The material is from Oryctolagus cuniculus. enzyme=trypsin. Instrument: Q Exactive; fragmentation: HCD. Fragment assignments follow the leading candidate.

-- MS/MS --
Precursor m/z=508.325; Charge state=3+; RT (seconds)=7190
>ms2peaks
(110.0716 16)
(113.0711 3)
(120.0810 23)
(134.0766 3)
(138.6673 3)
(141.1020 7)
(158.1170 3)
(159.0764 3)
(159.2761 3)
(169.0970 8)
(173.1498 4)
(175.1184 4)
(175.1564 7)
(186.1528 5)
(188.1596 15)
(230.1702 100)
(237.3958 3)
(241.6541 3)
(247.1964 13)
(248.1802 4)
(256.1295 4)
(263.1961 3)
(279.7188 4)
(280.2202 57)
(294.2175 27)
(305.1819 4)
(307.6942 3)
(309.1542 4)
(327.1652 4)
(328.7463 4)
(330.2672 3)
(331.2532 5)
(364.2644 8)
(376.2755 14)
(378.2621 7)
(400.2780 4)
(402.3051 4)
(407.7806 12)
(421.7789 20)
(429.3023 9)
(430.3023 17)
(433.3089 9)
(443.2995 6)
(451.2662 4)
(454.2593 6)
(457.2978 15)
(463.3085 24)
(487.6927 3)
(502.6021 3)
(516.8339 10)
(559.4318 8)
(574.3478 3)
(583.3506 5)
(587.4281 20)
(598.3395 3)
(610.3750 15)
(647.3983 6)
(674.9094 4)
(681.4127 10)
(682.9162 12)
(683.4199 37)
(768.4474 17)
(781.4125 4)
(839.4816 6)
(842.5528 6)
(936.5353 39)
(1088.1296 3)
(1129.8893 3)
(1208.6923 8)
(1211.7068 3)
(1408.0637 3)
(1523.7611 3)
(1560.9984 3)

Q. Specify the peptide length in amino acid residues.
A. Length: 8 residues.

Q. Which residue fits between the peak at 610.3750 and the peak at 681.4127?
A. The peaks are 71.0377 apart, matching alanine (A) with residue mass 71.0371.

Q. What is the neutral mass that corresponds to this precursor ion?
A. The calculation (m/z − 1.00728) × 3 returns 1521.953 Da.

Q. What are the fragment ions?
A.
m/z 376.2755: y1 +K[TMT6plex]
m/z 463.3085: y2 +S
m/z 610.3750: y3 +F
m/z 681.4127: y4 +A
m/z 768.4474: y5 +S
m/z 839.4816: y6 +A
m/z 936.5353: y7 +P
m/z 587.4281: b1 +[TMT6plex]-K[TMT6plex]
m/z 294.2175: b1++
m/z 378.2621: b3++ +PA
m/z 842.5528: b4 +S
m/z 421.7789: b4++
m/z 457.2978: b5++ +A
m/z 574.3478: b7++ +FS
m/z 559.4318: a1
m/z 256.1295: internal-PAS
m/z 327.1652: internal-PASA
m/z 120.0810: imm. F
m/z 230.1702: intact tag

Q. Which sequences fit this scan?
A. [TMT6plex]-K[TMT6plex]PASAFSK[TMT6plex], probability 99%